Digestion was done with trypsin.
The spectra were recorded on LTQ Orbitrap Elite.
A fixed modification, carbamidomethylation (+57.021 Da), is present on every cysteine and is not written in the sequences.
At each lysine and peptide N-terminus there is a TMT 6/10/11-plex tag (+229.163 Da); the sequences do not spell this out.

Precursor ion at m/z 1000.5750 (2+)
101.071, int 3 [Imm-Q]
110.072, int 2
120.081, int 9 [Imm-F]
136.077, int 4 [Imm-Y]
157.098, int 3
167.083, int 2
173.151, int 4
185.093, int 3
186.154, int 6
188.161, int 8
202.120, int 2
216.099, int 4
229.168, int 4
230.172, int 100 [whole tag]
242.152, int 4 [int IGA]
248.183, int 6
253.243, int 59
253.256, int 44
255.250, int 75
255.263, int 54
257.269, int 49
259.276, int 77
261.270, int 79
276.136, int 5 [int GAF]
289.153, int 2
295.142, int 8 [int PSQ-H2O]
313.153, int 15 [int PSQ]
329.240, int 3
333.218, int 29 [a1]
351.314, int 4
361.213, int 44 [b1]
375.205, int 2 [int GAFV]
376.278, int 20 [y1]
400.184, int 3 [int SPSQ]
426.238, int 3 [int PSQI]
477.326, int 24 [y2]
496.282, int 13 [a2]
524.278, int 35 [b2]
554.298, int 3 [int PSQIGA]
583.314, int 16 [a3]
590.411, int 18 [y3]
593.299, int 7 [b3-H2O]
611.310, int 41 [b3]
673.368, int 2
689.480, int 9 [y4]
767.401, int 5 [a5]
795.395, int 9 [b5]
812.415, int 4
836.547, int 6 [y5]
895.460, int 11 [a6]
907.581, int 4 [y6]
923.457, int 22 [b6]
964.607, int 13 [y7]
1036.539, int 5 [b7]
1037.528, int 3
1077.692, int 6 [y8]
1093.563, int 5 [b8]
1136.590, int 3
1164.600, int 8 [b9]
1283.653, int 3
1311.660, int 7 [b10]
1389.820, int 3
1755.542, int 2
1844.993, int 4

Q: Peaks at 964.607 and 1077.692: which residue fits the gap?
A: The interval measures 113.085 and matches leucine or isoleucine (L/I), residue mass 113.084.

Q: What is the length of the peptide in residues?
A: The peptide is 14 residues long.

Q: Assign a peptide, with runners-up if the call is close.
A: MYSPSQIGAFVLTK - very strong

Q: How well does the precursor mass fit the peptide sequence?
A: Error in ppm: +6.8 (calculated m/z 1000.5682).

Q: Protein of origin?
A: Molecular chaperone DnaK (MGAL_10B029984, A0A8B6FW92), residues 158 to 171.

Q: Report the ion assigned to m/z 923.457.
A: m/z 923.457 is assigned as b6, that is, the first 6 residues (MYSPSQ), charge 1+.